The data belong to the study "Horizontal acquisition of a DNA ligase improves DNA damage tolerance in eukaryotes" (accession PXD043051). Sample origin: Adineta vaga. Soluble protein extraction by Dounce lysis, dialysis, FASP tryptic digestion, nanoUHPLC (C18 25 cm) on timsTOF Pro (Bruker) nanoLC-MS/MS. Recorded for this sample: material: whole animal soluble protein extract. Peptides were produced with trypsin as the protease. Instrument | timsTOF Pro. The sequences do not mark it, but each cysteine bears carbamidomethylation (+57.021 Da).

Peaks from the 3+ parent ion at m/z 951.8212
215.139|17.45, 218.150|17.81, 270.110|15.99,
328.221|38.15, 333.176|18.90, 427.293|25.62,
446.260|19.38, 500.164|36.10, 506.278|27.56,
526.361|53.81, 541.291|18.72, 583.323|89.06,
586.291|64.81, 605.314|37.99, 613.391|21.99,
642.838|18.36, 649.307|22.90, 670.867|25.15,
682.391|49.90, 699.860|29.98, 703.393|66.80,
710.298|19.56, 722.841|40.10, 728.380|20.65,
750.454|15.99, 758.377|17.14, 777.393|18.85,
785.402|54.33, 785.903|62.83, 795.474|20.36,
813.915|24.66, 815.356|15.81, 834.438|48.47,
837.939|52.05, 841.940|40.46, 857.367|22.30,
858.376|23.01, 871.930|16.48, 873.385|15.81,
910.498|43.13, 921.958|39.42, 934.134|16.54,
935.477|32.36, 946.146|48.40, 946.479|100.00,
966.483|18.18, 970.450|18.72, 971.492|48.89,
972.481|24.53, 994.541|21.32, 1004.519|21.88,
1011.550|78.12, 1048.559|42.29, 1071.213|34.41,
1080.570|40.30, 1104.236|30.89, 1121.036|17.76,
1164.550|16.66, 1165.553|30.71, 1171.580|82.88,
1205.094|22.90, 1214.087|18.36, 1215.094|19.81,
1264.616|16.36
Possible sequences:
  TLLVVSHDQSFLDNICTDVIHLDAK [99%]
Chemical formula: C125H201N33O41S; Calculated mass: 2852.4378 Da; Share of listed intensity explained: 60%; Backbone bonds with an ion: 19 of 24; Order taken from the database: T1-L2, D8-S10, V19-I20, A24-K25
Peak annotations: 218.150 is y2; 333.176 is y3; 446.260 is y4; 583.323 is y5; 795.474 is y7; 910.498 is y8; 1011.550 is y9; 506.278 is y9++; 1171.580 is y10; 586.291 is y10++; 642.838 is y11++; 699.860 is y12++; 813.915 is y14++; 1121.036 is y19++; 1164.550 is y20++; 1214.087 is y21++; 215.139 is b2; 328.221 is b3; 427.293 is b4; 526.361 is b5; 613.391 is b6; 750.454 is b7; 1080.570 is b10; 670.867 is b12++; 728.380 is b13++; 785.402 is b14++; 841.940 is b15++; 921.958 is b16++; 972.481 is b17++; 1205.094 is y21-H2O++; 605.314 is b11-H2O++; 946.146 is parent-NH3+++; 785.903 is b14++ iso1; 946.479 is parent-NH3+++ iso1